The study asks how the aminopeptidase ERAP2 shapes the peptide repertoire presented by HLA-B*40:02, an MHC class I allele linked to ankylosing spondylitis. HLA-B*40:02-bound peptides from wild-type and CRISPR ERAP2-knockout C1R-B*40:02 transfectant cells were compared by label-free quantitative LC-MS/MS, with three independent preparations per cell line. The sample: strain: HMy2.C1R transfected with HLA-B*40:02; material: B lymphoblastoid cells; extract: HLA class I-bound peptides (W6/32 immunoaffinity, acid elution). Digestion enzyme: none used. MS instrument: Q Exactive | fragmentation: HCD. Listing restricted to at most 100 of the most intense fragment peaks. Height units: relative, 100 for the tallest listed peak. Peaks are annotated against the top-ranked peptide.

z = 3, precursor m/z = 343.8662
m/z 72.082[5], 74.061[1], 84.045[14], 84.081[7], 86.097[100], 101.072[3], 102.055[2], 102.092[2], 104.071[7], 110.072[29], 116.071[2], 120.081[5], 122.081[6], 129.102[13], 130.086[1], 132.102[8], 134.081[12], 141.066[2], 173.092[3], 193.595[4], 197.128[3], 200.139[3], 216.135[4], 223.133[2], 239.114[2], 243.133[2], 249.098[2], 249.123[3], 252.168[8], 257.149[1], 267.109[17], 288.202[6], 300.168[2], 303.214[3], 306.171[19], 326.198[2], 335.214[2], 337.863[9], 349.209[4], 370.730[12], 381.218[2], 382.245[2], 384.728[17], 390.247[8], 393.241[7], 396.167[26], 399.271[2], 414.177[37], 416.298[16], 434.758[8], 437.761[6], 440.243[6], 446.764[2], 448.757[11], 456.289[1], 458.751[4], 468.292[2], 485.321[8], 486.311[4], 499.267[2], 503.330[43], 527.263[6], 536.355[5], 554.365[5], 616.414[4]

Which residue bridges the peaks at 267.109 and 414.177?
Observed difference: 147.068. Matching residue: phenylalanine (F). Residue mass: 147.068.

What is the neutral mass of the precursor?
1028.577 Da, obtained as 3 × (m/z − 1.00728).

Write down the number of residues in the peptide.
It contains 8 residues.

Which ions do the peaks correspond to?
84.045 is immonium E-H2O, 84.081 is immonium K-NH3, 86.097 is immonium L/I, 102.055 is immonium E, 110.072 is immonium H, 120.081 is immonium F, 132.102 is y1, 200.139 is y3-NH3++, 216.135 is int. SK, 239.114 is a2, 249.098 is b2-H2O, 252.168 is y4++, 267.109 is b2, 288.202 is y2, 337.863 is precursor-H2O+++, 382.245 is y6++, 396.167 is b3-H2O, 399.271 is y3-NH3, 414.177 is b3, 416.298 is y3, 437.761 is y7-H2O++, 446.764 is y7++, 485.321 is y4-H2O, 499.267 is a4, 503.330 is y4, 527.263 is b4, 616.414 is y5

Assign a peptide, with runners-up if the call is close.
HEFLSKRL
Posterior probability: 99%